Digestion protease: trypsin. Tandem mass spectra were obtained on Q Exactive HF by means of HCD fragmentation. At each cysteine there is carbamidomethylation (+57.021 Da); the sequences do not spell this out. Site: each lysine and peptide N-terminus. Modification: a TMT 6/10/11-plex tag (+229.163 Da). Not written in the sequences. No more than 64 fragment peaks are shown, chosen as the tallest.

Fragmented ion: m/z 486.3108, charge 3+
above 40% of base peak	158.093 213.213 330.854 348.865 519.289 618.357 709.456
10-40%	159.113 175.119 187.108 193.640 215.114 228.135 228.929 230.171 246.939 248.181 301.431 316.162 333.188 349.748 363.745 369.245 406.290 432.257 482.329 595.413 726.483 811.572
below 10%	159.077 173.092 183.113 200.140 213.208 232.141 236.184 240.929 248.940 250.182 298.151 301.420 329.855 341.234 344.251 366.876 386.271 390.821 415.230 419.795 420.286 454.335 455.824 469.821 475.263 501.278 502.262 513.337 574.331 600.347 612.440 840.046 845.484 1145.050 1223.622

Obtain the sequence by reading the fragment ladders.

Precursor (3+) at m/z 486.3108: neutral mass 1455.911 Da.

We read the y series from the C-terminus, starting from water plus a proton (19.018):
y1 175.119: +156.101 = R
y2 232.141: +57.022 = G
y3 333.188: +101.047 = T
y4 432.257: +99.069 = V
y5 519.289: +87.032 = S
y6 618.357: +99.068 = V
y8 845.484: +227.127 = possibly A + R, or L/I + N, or Q + V (order not shown)
From the final y ion to the full peptide (MH+): 611.43 = a gap (residues unknown)

b ladder, read from the N-terminal end, beginning with a proton (1.007):
b1 386.271: +385.264 = R with the terminal +229.16
b3 612.440: +226.169 = a mass that would fit L/I + L/I
b4 726.483: +114.043 = N

The complement of y 618.357 lies 113.09 from b 726.483: L/I

Sequence with mass gaps: R(226.169 Da)NLVSVTGR. L stands for leucine or isoleucine, which have the same mass.

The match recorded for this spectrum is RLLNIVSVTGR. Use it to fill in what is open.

226.169: LL, 226.168 by calculation
Whole peptide: calculated 1455.909 Da, measured 1455.911.

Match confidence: 99%
Explained peaks: 175.12 [y1] | 232.14 [y2] | 333.19 [y3] | 432.26 [y4] | 519.29 [y5] | 618.36 [y6] | 845.48 [y8] | 386.27 [b1] | 193.64 [b1^2+] | 250.18 [b2^2+] | 612.44 [b3] | 726.48 [b4] | 363.75 [b4^2+] | 420.29 [b5^2+] | 469.82 [b6^2+] | 513.34 [b7^2+] | 158.09 [y1-NH3] | 215.11 [y2-NH3] | 316.16 [y3-NH3] | 415.23 [y4-NH3] | 501.28 [y5-H2O] | 502.26 [y5-NH3] | 600.35 [y6-H2O] | 482.33 [b2-NH3] | 595.41 [b3-NH3] | 709.46 [b4-NH3] | 159.08 [int. TG] | 159.11 [int. VS-CO] | 187.11 [int. VS] | 200.14 [int. LN-CO] | 228.14 [int. LN] | 230.17 [tag ion]